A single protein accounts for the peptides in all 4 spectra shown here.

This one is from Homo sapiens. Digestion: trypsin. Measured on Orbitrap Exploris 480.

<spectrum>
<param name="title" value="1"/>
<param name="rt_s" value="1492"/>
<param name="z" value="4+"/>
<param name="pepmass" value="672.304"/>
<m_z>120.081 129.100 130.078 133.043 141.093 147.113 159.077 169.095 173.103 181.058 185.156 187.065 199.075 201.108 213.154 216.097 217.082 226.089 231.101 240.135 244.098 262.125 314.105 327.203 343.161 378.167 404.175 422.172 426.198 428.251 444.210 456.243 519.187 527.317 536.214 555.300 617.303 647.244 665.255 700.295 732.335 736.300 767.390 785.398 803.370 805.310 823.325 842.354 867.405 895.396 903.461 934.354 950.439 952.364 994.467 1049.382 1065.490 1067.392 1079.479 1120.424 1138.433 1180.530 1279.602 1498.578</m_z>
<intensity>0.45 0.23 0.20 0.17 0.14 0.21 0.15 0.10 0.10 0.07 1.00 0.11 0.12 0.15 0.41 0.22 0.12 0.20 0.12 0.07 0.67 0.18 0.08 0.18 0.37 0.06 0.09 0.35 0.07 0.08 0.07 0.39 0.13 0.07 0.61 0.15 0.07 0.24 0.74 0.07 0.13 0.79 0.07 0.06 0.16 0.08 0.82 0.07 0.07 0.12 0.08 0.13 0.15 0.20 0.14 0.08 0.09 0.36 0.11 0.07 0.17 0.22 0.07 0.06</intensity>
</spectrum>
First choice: LVNEVTEFAK[Carbamidomethyl]TC[Carbamidomethyl]VADESAENC[Carbamidomethyl]DK, 0.85
Assigned peaks:
- 120.081: Imm-F
- 133.043: Imm-C(cam)
- 147.113: y1
- 159.077: internal-SA
- 217.082: internal-ES
- 327.203: b3
- 343.161: internal-VNE
- 378.167: internal-TEF
- 422.172: y3
- 428.251: a4
- 444.210: internal-NEVT
- 456.243: b4
- 519.187: y4-NH3
- 536.214: y4
- 647.244: y5-H2O
- 665.255: y5
- 736.300: y6
- 767.390: b7-H2O
- 785.398: b7
- 805.310: y7-H2O
- 823.325: y7
- 842.354: y14 2+
- 934.354: y8-H2O
- 952.364: y8
- 1049.382: y9-H2O
- 1067.392: y9
- 1120.424: y10-H2O
- 1138.433: y10
- 1498.578: y13

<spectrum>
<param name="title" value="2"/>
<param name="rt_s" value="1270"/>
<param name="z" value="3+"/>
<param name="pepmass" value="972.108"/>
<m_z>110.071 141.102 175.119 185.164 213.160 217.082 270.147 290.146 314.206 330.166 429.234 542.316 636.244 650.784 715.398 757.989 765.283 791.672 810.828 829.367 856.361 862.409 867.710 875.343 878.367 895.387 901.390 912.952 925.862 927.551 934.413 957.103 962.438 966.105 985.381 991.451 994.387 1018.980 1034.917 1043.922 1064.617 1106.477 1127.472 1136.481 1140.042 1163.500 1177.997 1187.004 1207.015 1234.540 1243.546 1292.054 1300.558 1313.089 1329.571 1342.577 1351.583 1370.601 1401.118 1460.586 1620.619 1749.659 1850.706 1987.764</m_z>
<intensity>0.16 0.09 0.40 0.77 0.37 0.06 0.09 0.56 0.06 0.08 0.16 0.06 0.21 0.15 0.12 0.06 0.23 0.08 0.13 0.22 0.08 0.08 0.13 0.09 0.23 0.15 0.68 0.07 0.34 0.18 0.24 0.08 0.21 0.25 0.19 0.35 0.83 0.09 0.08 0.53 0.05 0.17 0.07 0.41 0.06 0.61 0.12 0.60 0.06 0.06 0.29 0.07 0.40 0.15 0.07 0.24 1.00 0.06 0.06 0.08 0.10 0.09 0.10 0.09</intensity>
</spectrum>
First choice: LVTDLTK[Carbamidomethyl]VHTEC[Carbamidomethyl]C[Carbamidomethyl]HGDLLEC[Carbamidomethyl]ADDR, 0.90
Assigned peaks:
- 110.071: Imm-H
- 175.119: y1
- 185.164: a2
- 213.160: b2
- 217.082: internal-TD
- 290.146: y2
- 314.206: b3
- 330.166: internal-TDL
- 429.234: b4
- 542.316: b5
- 636.244: y5
- 650.784: y11 2+
- 765.283: y6
- 867.710: y21 3+
- 875.343: y14 2+
- 878.367: y7
- 901.390: y22 3+
- 925.862: y15 2+
- 927.551: b8
- 934.413: y23 3+
- 962.438: b16 2+
- 966.105: prec-H2O 3+
- 985.381: y16-H2O 2+
- 991.451: y8
- 994.387: y16 2+
- 1018.980: b17 2+
- 1034.917: y17-H2O 2+
- 1043.922: y17 2+
- 1064.617: b9
- 1106.477: y9
- 1127.472: y18-H2O 2+
- 1136.481: y18 2+
- 1140.042: b19 2+
- 1163.500: y10
- 1177.997: y19-H2O 2+
- 1187.004: y19 2+
- 1234.540: y20-H2O 2+
- 1243.546: y20 2+
- 1292.054: y21-H2O 2+
- 1300.558: y11
- 1313.089: b22 2+
- 1342.577: y22-H2O 2+
- 1351.583: y22 2+
- 1370.601: b23 2+
- 1401.118: y23 2+
- 1460.586: y12
- 1620.619: y13
- 1749.659: y14
- 1850.706: y15
- 1987.764: y16

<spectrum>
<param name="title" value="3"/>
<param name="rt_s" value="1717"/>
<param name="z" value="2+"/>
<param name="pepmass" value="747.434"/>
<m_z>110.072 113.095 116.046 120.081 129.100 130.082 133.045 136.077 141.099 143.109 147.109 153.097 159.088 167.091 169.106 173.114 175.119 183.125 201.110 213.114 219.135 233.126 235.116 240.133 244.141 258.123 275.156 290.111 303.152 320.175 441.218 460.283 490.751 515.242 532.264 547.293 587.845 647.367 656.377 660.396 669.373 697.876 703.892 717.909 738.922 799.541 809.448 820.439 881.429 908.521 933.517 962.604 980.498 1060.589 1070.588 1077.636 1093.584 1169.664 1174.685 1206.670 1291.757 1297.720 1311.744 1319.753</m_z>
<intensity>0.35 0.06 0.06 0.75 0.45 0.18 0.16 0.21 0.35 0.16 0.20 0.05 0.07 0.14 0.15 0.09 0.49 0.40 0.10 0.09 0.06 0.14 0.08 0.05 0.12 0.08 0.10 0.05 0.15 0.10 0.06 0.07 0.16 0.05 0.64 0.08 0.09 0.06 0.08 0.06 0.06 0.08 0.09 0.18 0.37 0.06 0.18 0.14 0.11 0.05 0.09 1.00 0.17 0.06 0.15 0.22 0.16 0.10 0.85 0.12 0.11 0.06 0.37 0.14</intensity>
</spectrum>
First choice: [Delta:H(2)C(2)]-RHPDYSVVLLLR, 0.85
Assigned peaks:
- 110.072: Imm-H
- 136.077: Imm-Y
- 175.119: y1
- 183.125: b1
- 303.152: b2-NH3
- 441.218: b7 2+
- 490.751: b8 2+
- 515.242: b4-NH3
- 532.264: b4
- 547.293: b9 2+
- 587.845: y10 2+
- 647.367: y11-H2O 2+
- 656.377: y11 2+
- 738.922: prec-NH3 2+
- 799.541: y7
- 881.429: b7
- 962.604: y8
- 980.498: b8
- 1077.636: y9
- 1093.584: b9
- 1174.685: y10
- 1206.670: b10
- 1291.757: a11
- 1311.744: y11
- 1319.753: b11

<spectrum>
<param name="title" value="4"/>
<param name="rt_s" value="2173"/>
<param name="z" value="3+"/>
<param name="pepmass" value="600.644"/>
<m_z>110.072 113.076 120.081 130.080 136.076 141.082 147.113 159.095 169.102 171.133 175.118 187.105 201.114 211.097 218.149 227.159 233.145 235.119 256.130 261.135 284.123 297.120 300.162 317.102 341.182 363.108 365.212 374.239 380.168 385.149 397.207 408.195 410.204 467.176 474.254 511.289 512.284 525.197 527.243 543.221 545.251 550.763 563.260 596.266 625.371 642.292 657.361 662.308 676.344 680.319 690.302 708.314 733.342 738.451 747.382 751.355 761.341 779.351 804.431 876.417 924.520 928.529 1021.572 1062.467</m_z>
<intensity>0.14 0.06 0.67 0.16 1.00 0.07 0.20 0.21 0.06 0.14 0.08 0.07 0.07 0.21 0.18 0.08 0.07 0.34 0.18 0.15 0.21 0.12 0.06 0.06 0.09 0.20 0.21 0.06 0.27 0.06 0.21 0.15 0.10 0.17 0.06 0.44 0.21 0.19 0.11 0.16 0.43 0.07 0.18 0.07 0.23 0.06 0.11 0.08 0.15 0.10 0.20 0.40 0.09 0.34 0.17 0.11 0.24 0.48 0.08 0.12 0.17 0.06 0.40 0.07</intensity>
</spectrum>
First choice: HPYFYAPE[Carbamidomethyl]LLFFAK, 0.90
Assigned peaks:
- 110.072: Imm-H
- 120.081: Imm-F
- 136.076: Imm-Y
- 147.113: y1
- 218.149: y2
- 235.119: b2
- 256.130: internal-PE[Carbamidomethyl]-CO
- 284.123: internal-PE[Carbamidomethyl]
- 380.168: b3-H2O
- 397.207: internal-PE[Carbamidomethyl]L
- 408.195: internal-PYF
- 511.289: y8 2+
- 512.284: y4
- 527.243: b4-H2O
- 545.251: b4
- 625.371: y5
- 642.292: internal-PYFYA
- 657.361: internal-PE[Carbamidomethyl]LLF
- 680.319: a5
- 690.302: b5-H2O
- 708.314: b5
- 738.451: y6
- 751.355: a6
- 761.341: b6-H2O
- 779.351: b6
- 804.431: internal-PE[Carbamidomethyl]LLFF
- 924.520: y7
- 1021.572: y8
- 1062.467: b8

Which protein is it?
Albumin (ALB, P02768).

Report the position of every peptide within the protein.
LVNEVTEFAKTCVADESAENCDK (66-88), HPYFYAPELLFFAK (170-183), LVTDLTKVHTECCHGDLLECADDR (258-281), RHPDYSVVLLLR (361-372).

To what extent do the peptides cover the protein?
The peptides cover 73 of the 609 residues, i.e. 12%.